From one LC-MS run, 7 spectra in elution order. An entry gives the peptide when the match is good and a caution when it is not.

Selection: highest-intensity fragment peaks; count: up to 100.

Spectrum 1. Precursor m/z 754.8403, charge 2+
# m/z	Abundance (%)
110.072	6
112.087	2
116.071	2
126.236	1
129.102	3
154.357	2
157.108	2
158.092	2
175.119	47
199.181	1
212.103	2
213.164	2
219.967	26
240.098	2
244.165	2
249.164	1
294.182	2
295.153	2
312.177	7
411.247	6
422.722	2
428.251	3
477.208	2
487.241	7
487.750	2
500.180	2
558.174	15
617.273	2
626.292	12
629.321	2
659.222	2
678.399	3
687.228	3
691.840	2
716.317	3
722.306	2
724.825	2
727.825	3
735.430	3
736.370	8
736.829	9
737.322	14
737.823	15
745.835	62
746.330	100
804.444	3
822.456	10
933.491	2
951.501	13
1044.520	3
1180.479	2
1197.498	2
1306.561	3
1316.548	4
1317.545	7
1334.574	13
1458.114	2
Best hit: QEYDESGPGIVHR with a sodium ion in place of a proton (+21.982 Da) (unlocalised)
Est. probability: 90%
Fragment annotation:
ion	m/z
Imm-H	110.072
Imm-R-NH3	112.087
y1-H2O	157.108
y1-NH3	158.092
y1	175.119
int GPG	212.103
y2-NH3	295.153
y2	312.177
y3	411.247
b4	558.174
y6	678.399
b5	687.228
y7	735.430
p-H2O^2	745.835
p-NH3^2	746.330
y8-H2O	804.444
y8	822.456
y9-H2O	933.491
y9	951.501
b11-NH3	1180.479
b11	1197.498
a12	1306.561
b12-H2O	1316.548
b12-NH3	1317.545
b12	1334.574

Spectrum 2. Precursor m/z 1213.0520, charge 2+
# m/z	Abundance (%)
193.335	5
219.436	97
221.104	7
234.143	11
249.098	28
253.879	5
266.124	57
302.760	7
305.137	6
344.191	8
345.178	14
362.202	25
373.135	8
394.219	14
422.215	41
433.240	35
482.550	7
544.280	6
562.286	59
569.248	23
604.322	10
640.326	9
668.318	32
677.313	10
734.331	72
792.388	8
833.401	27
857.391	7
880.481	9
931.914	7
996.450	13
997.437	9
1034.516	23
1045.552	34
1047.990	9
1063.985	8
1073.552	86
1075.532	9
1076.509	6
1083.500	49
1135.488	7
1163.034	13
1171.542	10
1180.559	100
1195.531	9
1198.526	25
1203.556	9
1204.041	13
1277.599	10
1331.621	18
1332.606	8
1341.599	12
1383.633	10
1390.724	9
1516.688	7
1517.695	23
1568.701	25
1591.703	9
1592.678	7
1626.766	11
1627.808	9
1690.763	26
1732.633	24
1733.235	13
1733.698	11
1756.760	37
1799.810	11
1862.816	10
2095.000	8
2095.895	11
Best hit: HQGVMVGMGQKDC[Carbamidomethyl]YVGDEAQSK with an M+1 precursor
Est. probability: 90%
Calculated mass: 2423.0668 Da; Protein's organism: Drosophila melanogaster
Fragment annotation:
ion	m/z
y2	234.143
b2-NH3	249.098
b2	266.124
b3-H2O	305.137
y3-H2O	344.191
y3-NH3	345.178
y3	362.202
int GDEA	373.135
a4	394.219
b4	422.215
y4	433.240
y5-H2O	544.280
y5	562.286
y6	677.313
y7	734.331
y8	833.401
b17^2	931.914
y9	996.450
y21-NH3^2	1135.488
p-H2O^2	1203.556
p-NH3^2	1204.041
b14	1591.703
b15	1690.763
b17	1862.816

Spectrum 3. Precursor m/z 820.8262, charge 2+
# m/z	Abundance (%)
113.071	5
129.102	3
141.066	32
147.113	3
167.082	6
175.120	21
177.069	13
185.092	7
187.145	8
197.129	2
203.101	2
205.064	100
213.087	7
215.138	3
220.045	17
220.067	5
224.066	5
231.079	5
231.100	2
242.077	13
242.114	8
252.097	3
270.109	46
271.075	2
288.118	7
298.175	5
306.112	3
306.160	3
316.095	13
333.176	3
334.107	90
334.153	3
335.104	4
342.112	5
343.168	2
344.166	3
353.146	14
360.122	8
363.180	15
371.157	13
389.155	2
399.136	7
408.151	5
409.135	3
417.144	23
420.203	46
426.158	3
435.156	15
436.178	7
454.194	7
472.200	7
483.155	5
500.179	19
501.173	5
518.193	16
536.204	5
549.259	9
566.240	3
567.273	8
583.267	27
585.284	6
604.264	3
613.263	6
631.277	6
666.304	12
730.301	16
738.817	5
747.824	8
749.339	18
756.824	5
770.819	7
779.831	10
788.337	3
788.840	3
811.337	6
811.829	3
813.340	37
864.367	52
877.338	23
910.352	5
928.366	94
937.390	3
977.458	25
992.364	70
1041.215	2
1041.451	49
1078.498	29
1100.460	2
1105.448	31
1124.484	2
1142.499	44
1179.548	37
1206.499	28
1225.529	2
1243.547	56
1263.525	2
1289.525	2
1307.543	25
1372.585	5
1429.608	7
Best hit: M[Oxidation]GETTIDM[Dioxidation]MYGGMR
Est. probability: 45%
Also possible: M[Oxidation]GETTIDMM[Dioxidation]YGGMR (confidence 45%)
The fragments leave the site open.
Fragment annotation under the best match:
ion	m/z
b2-CH4SO	141.066
y1	175.120
a2	177.069
b2	205.064
b3-CH4SO	270.109
int GET	288.118
a3	306.112
y2	306.160
b3-H2O	316.095
b3	334.107
y3	363.180
b4-CH4SO	371.157
b4-H2O	417.144
y4	420.203
b4	435.156
b5-H2O	518.193
b5	536.204
y5-NH3	566.240
y5	583.267
b6-H2O	631.277
y7	877.338
y8	992.364
y9	1105.448
y10	1206.499
y11-H2O	1289.525
y11	1307.543

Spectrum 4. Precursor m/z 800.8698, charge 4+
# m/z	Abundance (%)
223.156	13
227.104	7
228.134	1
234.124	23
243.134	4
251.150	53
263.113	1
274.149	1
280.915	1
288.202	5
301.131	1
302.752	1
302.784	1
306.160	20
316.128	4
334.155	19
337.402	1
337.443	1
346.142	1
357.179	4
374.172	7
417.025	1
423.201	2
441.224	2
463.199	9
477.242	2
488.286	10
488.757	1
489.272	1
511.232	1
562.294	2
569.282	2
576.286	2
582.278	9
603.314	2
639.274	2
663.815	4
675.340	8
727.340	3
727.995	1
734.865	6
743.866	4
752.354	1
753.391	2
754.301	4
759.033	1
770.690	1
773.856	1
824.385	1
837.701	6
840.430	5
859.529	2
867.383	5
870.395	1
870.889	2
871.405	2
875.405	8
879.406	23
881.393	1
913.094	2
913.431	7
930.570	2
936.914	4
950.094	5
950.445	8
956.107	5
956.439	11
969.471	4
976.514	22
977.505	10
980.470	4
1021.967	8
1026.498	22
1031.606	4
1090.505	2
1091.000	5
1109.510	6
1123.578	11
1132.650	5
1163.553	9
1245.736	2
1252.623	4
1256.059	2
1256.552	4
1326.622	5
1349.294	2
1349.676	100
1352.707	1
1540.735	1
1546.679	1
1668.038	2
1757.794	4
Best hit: FWEIISDEHGIDPNGYYHGESALQHER with an M+1 precursor
Est. probability: 99%
Calculated mass: 3198.4431 Da; Protein's organism: Drosophila melanogaster
Fragment annotation:
ion	m/z
a2	306.160
b2	334.155
int HGID	423.201
y3	441.224
b3	463.199
y4	569.282
b4	576.286
y10^2	582.278
y11^2	663.815
y19^3	727.340
y6	753.391
y13^2	773.856
y22^3	837.701
y7	840.430
y15-H2O^2	870.395
y15-NH3^2	870.889
y23^3	875.405
y15^2	879.406
y24^3	913.094
y24^3 13C	913.431
y16^2	936.914
y25^3	956.107
y25^3 13C	956.439
y8	969.471
y18^2	1021.967
y9	1026.498
y19^2	1090.505
y19^2 13C	1091.000
y10	1163.553
y22^2	1256.059
y22^2 13C	1256.552
y11	1326.622
y13	1546.679
y15	1757.794

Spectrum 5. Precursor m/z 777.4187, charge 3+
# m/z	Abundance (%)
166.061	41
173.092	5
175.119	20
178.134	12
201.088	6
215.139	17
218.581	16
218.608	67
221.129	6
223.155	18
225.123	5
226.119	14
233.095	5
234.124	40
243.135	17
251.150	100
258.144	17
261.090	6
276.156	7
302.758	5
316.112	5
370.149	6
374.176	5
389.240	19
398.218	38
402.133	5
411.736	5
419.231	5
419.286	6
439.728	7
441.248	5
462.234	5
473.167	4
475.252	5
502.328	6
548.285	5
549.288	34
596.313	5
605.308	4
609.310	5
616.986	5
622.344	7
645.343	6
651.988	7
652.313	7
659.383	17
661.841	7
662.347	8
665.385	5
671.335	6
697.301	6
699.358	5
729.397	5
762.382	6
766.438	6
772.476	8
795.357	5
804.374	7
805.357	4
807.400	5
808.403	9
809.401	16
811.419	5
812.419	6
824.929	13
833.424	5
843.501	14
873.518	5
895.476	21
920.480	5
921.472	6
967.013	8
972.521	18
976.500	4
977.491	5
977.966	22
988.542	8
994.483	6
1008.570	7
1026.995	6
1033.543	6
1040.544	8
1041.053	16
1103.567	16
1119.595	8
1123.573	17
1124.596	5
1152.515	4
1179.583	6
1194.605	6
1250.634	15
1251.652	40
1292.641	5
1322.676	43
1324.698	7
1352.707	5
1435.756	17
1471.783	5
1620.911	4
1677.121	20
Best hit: IHFGPTGK[Carbamidomethyl]LAGADIETYLLEK
Est. probability: 60%
Fragment annotation:
ion	m/z
a2	223.155
b2	251.150
y2-H2O	258.144
y2	276.156
y3	389.240
b3	398.218
b8-NH3^2	439.728
y4	502.328
b13^2	661.841
b13^2 13C	662.347
y5	665.385
y6	766.438
b16-NH3^2	824.929
b16^2	833.424
b8	895.476
y18^2	967.013
b9	1008.570
y19^2	1040.544
y19^2 13C	1041.053
b11-NH3	1119.595
y9	1123.573
y10	1194.605
y11	1251.652
b13	1322.676
b14	1435.756
y14	1620.911

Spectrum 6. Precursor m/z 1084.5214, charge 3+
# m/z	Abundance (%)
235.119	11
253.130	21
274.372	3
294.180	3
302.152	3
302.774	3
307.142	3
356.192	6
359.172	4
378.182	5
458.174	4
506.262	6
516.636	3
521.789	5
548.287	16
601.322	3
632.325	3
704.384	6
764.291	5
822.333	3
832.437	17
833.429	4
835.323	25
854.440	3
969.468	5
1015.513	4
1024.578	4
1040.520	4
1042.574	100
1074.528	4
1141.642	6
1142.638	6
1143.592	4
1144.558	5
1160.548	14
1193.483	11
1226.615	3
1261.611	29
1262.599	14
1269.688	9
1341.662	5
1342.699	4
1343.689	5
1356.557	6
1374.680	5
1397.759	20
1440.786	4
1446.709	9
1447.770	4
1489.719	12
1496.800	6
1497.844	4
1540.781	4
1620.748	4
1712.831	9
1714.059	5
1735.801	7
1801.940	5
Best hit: GGSMHMYAPNFYGGN[Deamidated]GIVGAQVPLGAGVGLAC[Carbamidomethyl]K
Est. probability: 85%
Also possible: GGSMHMYAPNFYGGNGIVGAQVPLGAGVGLAC[Carbamidomethyl]K with an M+1 precursor (confidence 5%)
A deamidated peptide is hard to tell from a heavier isotope of the unmodified one.
Calculated mass: 3250.5362 Da
Fragment annotation under the best match:
ion	m/z
y2	307.142
int VGAQ	356.192
int PNF	359.172
y3	378.182
y11^2	521.789
y5	548.287
y7	704.384
b7	764.291
y9	832.437
b8	835.323
y11	1042.574
y12	1141.642
y12 13C	1142.638
b11	1193.483
y13	1269.688
b12	1356.557
y15	1397.759

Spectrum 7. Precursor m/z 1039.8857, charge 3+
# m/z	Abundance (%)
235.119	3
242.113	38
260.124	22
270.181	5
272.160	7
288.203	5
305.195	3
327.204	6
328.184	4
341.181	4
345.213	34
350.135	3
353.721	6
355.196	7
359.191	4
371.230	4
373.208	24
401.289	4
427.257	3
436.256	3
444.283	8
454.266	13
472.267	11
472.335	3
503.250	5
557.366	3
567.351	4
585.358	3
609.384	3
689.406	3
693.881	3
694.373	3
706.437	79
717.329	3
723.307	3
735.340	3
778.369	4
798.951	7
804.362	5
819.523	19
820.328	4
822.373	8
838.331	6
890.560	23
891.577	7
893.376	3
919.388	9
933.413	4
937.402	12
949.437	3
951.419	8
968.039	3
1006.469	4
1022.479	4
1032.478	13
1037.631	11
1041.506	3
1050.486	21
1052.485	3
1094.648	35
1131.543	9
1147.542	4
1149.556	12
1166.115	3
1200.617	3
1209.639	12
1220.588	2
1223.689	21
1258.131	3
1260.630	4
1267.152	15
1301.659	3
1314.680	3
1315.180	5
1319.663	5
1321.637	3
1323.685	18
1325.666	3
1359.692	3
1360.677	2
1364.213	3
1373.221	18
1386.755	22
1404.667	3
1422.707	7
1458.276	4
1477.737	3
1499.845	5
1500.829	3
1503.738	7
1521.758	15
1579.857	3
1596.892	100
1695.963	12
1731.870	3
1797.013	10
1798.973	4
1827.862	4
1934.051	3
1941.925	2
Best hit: TTGIVLDSGD[Dehydrated]GVSHTVPIYEGFALPHAILR
Est. probability: 65%
Also possible: TTGIVLDSGDGVS[Dehydrated]HTVPIYEGFALPHAILR (confidence 15%)
The fragments leave the site open.
Fragment annotation under the best match:
ion	m/z
int PH	235.119
b3-H2O	242.113
b3	260.124
int GIV	270.181
int TGI	272.160
y2	288.203
y5^2	305.195
y6-NH3^2	345.213
int YEG	350.135
y6^2	353.721
b4-H2O	355.196
int TGIV	371.230
b4	373.208
y3	401.289
b5-H2O	454.266
int PIYE	503.250
a6	557.366
b6-H2O	567.351
b6	585.358
y5	609.384
y6-NH3	689.406
y12^2	693.881
y6	706.437
y14^2	798.951
y7	819.523
y8	890.560
y9	1037.631
y10	1094.648
y22^2	1166.115
y23-H2O^2	1200.617
y23^2	1209.639
y11	1223.689
y24-H2O^2	1258.131
y24^2	1267.152
y25-NH3^2	1315.180
b14	1321.637
y26-H2O^2	1364.213
y26^2	1373.221
y12	1386.755
b15-H2O	1404.667
b15	1422.707
y28^2	1458.276
y13	1499.845
b16-H2O	1503.738
b16	1521.758
y14-NH3	1579.857
y14	1596.892
y15	1695.963
y16	1797.013
y17	1934.051

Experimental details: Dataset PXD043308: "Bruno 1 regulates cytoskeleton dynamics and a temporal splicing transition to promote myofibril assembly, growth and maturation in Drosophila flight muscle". Material from Drosophila melanogaster was analysed. Dissected flight muscle (30 flies per sample) processed with iST kit (trypsin); peptides separated on 25 cm C18 nanoLC column, 100 min gradient; Q Exactive HF, data-dependent top-10 acquisition, label-free. Recorded for this sample: material: flight muscle. Digestion: trypsin. Instrument and fragmentation method: Q Exactive HF, HCD.